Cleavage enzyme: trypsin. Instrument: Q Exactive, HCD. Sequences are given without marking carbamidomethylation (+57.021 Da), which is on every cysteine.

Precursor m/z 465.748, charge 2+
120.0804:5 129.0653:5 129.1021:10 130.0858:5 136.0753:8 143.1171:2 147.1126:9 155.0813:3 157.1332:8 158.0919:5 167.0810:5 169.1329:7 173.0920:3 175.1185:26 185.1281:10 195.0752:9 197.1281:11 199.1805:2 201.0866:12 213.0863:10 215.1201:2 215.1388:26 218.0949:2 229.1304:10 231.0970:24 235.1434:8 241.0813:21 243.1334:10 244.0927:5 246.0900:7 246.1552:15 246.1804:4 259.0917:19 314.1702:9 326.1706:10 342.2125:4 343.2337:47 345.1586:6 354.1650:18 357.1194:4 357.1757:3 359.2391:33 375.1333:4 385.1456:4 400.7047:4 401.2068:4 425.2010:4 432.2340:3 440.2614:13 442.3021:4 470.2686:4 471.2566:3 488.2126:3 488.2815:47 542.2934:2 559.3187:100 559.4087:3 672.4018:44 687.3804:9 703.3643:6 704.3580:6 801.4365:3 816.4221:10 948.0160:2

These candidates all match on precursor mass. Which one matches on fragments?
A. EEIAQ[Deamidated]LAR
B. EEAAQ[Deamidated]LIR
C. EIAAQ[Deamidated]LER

EEIAQ[Deamidated]LAR (A).

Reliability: near certain
Peak annotations:
- 157.1332: int IA-CO
- 158.0919: y1-NH3
- 173.0920: int AQ[Deamidated]-CO
- 175.1185: y1
- 185.1281: int IA
- 201.0866: int AQ[Deamidated]
- 215.1388: int EI-CO
- 229.1304: y2-NH3
- 231.0970: a2
- 241.0813: b2-H2O
- 243.1334: int EI
- 246.1552: y2
- 259.0917: b2
- 314.1702: int EIA
- 342.2125: y3-NH3
- 354.1650: b3-H2O
- 359.2391: y3
- 425.2010: b4-H2O
- 470.2686: y4-H2O
- 471.2566: y4-NH3
- 488.2815: y4
- 542.2934: y5-NH3
- 559.3187: y5
- 672.4018: y6
- 801.4365: y7